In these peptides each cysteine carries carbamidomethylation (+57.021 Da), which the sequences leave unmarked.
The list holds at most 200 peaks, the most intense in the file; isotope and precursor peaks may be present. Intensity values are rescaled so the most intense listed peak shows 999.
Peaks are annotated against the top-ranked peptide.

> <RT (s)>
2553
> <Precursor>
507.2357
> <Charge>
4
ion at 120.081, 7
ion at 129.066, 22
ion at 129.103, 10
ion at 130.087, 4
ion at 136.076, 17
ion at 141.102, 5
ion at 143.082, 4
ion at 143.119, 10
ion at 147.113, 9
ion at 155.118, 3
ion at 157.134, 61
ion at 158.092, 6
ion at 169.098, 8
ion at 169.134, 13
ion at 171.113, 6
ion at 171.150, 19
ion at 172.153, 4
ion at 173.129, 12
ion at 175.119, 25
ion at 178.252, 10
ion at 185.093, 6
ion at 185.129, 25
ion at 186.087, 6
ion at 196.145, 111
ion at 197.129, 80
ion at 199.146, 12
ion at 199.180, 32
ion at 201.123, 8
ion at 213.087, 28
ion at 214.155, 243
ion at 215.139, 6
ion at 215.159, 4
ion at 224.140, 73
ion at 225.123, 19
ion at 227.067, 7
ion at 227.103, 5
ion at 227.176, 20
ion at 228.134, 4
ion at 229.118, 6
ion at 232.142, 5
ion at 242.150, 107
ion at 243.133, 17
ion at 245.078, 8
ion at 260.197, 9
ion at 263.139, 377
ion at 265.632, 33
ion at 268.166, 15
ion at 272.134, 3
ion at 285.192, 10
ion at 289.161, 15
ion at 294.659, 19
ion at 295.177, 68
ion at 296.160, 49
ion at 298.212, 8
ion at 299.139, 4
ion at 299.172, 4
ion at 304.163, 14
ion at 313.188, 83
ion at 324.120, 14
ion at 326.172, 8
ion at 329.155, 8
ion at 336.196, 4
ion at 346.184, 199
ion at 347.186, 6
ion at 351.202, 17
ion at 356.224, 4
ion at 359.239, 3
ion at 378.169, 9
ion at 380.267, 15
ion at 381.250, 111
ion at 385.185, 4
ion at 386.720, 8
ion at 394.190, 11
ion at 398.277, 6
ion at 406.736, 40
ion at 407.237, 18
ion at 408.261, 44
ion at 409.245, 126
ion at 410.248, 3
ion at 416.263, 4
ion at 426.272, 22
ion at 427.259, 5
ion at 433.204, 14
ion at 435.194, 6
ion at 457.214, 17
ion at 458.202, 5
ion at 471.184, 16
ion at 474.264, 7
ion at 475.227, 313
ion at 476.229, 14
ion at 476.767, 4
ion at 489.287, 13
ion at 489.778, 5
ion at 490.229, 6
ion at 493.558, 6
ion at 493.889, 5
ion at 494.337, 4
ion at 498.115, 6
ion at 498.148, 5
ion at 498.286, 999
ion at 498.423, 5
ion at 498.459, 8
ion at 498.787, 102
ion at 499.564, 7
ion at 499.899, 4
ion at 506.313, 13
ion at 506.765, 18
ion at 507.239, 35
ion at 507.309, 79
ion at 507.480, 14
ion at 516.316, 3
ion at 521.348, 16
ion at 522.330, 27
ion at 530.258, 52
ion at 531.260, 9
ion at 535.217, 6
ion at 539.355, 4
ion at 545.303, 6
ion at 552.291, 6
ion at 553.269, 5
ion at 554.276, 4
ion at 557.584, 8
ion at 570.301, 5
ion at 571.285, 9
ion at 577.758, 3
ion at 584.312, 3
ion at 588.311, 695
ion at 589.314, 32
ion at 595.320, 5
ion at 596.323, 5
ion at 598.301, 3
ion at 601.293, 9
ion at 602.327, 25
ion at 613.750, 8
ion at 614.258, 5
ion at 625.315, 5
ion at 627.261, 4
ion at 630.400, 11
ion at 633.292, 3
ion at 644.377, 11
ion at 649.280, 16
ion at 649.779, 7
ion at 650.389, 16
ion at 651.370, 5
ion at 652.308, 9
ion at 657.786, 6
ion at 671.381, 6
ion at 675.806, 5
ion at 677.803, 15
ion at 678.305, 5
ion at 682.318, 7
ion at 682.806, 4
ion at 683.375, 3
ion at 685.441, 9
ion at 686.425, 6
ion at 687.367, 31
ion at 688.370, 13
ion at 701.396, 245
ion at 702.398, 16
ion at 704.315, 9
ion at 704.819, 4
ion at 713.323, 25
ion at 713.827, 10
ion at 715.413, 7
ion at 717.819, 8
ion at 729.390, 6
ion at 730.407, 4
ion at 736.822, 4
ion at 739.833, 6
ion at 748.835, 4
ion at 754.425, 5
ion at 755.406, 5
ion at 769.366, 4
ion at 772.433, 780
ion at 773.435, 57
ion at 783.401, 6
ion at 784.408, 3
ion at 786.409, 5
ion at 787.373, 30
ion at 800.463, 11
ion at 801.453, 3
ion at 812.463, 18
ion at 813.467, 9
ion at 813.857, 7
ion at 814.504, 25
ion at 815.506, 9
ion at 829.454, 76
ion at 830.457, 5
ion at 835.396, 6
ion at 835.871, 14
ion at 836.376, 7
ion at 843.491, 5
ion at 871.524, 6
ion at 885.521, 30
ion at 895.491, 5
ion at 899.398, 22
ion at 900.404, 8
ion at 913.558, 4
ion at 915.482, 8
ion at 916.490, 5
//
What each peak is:
y1	175.119
y2	304.163
y3	433.204
y4	530.258
y4++	265.632
y5	601.293
y6	729.390
y12++	736.822
y14++	835.871
y14+++	557.584
y17+++	633.292
b2	129.066
b3	186.087
b14++	713.323
b15++	748.835
b14-H2O++	704.315
b15-H2O++	739.833
a3	158.092
precursor++++	507.239
imm Y	136.076
y4 M+1	531.260
b14-H2O++ M+1	704.819
b14++ M+1	713.827
y14++ M+1	836.376
Suggested sequence: AGGAVPTAYDQIDKAPEER with a calcium ion in place of two protons (+37.947 Da) (unlocalised) (40%)
Neutral mass: 2024.914 Da

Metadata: Species sampled: Moorella thermoacetica ATCC 39073. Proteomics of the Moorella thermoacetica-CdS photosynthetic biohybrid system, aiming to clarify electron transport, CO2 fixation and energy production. Experimental condition: strain: ATCC 39073. For digestion, trypsin was used. Measured on Orbitrap Fusion Lumos (HCD).